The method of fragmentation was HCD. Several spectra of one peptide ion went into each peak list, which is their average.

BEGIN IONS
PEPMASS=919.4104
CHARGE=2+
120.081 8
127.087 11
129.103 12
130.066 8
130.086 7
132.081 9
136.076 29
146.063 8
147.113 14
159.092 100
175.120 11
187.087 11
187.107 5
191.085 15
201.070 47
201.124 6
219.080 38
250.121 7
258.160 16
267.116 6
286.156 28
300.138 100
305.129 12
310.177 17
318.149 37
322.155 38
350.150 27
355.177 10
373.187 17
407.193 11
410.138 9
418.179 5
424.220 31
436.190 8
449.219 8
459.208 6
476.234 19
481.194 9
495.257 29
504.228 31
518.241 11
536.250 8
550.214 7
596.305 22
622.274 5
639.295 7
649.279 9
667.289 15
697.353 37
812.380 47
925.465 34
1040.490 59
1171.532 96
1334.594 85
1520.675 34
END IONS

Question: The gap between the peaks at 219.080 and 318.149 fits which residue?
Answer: The gap equals 99.069 and corresponds to valine (V), which has a residue mass of 99.068.

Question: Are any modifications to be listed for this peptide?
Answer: Nope.

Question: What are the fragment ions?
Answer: {"147.113": "y1", "310.177": "y2", "424.220": "y3", "495.257": "y4", "596.305": "y5", "697.353": "y6", "812.380": "y7", "925.465": "y8", "1040.490": "y9", "1171.532": "y10", "1334.594": "y11", "1520.675": "y12", "219.080": "b2", "318.149": "b3", "504.228": "b4", "667.289": "b5", "129.103": "y1-H2O", "130.086": "y1-NH3", "407.193": "y3-NH3", "201.070": "b2-H2O", "300.138": "b3-H2O", "649.279": "b5-H2O", "191.085": "a2", "476.234": "a4", "639.295": "a5", "187.107": "internal SV", "258.160": "internal VW-CO", "286.156": "internal VW", "322.155": "internal WY-CO", "350.150": "internal WY", "355.177": "internal SVW-H2O", "373.187": "internal SVW", "410.138": "internal YMD", "449.219": "internal VWY", "481.194": "internal WYM", "536.250": "internal SVWY", "136.076": "immonium Y", "159.092": "immonium W"}

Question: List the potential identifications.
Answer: MSVWYMDIDTTANYK (prob. 0.99)

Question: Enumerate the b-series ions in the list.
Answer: b2, b3, b4 and b5.

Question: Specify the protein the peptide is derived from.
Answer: Outer membrane protein W (ompW, P0A915), residues 173 to 187.